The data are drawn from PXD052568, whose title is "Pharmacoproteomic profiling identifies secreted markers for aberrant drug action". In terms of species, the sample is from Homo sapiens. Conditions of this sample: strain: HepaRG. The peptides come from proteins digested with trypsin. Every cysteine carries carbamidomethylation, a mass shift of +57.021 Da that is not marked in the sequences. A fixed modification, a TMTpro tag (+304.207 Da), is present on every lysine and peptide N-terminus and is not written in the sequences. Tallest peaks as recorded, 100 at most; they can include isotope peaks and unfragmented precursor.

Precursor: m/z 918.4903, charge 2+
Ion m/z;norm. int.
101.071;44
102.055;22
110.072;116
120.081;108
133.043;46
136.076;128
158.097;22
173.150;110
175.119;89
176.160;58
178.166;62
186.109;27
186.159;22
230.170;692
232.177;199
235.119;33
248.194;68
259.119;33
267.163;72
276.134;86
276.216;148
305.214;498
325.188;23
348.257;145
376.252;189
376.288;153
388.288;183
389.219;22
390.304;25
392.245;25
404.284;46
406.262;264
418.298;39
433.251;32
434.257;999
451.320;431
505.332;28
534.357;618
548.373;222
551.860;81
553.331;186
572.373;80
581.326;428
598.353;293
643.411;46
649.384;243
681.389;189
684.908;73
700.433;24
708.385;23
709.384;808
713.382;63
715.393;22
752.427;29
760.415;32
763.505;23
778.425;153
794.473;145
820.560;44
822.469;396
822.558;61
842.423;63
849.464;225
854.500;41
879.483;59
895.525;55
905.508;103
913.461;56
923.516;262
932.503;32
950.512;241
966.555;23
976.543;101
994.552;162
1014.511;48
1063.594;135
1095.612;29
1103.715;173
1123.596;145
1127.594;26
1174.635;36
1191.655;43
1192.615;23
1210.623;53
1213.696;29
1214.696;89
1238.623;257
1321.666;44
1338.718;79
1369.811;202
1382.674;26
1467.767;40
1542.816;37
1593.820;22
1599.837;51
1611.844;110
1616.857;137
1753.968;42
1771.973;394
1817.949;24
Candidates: {"EFQLTAEDM[Oxidation]K": "firm"}
Modified residues: oxidation on M9
Formula: C68[13C]14H132N14[15N]4O26S
Matched intensity: 61%
Backbone bonds with an ion: 9 of 9
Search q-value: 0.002
Source protein: Aldo-keto reductase family 1 member C3 (AKR1C3, P42330)
Protein's organism: Homo sapiens
Ion assignments:
imm. Q 101.07
imm. E 102.06
imm. F 120.08
int. FQ 276.13
tag ion 305.21
int. FQL 389.22
a1 406.26
b1 434.26
y1 451.32
y2-CH4SO 534.36
a2 553.33
b2 581.33
y2 598.35
y3-CH4SO 649.38
a3 681.39
b3 709.38
y3 713.38
y4-CH4SO 778.43
a4 794.47
b4 822.47
y4 842.42
y5-CH4SO 849.46
a5 895.53
b5-H2O 905.51
y5 913.46
b5 923.52
y6-CH4SO 950.51
a6 966.56
b6-H2O 976.54
b6 994.55
y6 1014.51
y7-CH4SO 1063.59
b7 1123.60
y7 1127.59
y8-CH4SO 1191.66
a8 1210.62
b8 1238.62
b9-CH4SO 1321.67
y9-CH4SO 1338.72